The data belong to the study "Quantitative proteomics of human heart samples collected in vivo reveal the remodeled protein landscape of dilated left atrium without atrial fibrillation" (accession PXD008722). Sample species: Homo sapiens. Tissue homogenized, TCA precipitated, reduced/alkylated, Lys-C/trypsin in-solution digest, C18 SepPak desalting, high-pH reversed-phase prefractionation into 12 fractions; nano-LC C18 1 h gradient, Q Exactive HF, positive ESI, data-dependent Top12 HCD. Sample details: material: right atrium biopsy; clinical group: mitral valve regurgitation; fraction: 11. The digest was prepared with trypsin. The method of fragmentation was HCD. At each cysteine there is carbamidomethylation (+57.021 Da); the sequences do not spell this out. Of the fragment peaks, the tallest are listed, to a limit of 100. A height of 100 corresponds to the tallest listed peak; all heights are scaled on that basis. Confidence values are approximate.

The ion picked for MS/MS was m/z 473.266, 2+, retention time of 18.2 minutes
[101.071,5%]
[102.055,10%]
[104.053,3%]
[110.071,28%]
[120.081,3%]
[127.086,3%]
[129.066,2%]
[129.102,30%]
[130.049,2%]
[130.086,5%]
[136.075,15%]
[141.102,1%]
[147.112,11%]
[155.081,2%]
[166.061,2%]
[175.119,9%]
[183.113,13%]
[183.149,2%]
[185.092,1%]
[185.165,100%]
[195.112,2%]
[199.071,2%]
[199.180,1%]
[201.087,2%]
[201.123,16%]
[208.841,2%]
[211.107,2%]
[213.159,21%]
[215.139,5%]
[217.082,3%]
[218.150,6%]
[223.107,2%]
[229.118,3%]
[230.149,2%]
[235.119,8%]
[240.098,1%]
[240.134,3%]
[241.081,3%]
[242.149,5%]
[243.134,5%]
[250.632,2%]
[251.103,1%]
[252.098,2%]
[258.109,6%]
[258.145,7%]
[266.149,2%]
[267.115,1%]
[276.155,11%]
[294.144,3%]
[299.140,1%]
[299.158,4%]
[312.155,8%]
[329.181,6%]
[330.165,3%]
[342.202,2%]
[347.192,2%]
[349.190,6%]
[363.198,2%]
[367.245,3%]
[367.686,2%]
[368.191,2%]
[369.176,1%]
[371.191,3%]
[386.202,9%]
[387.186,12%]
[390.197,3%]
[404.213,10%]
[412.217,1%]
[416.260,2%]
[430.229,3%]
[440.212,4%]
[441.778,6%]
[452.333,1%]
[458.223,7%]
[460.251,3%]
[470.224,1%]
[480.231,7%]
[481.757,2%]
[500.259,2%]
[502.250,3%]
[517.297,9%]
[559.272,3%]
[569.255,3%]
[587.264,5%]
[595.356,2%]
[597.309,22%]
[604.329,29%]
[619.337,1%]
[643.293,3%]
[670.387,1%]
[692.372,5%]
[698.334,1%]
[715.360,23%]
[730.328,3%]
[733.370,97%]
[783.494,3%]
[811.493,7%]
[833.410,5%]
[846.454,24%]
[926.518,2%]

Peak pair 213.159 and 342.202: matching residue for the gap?
The step is 129.043; glutamate (E) has residue mass 129.043 and matches it.

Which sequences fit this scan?
VIESLQEK
Reliability: 99%

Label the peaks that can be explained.
147.112 → y1+
276.155 → y2+
404.213 → y3+
517.297 → y4+
604.329 → y5+
733.370 → y6+
846.454 → y7+
213.159 → b2+
342.202 → b3+
129.102 → y1-H2O+
130.086 → y1-NH3+
258.145 → y2-H2O+
386.202 → y3-H2O+
387.186 → y3-NH3+
715.360 → y6-H2O+
185.165 → a2+
183.113 → internal-SL-H2O
199.071 → internal-ES-H2O
201.123 → internal-SL
215.139 → internal-IE-CO
217.082 → internal-ES
240.098 → internal-QE-H2O
242.149 → internal-LQ
243.134 → internal-IE
258.109 → internal-QE
312.155 → internal-IES-H2O
329.181 → internal-SLQ
330.165 → internal-IES
371.191 → internal-LQE
458.223 → internal-ESLQ
101.071 → imm Q
102.055 → imm E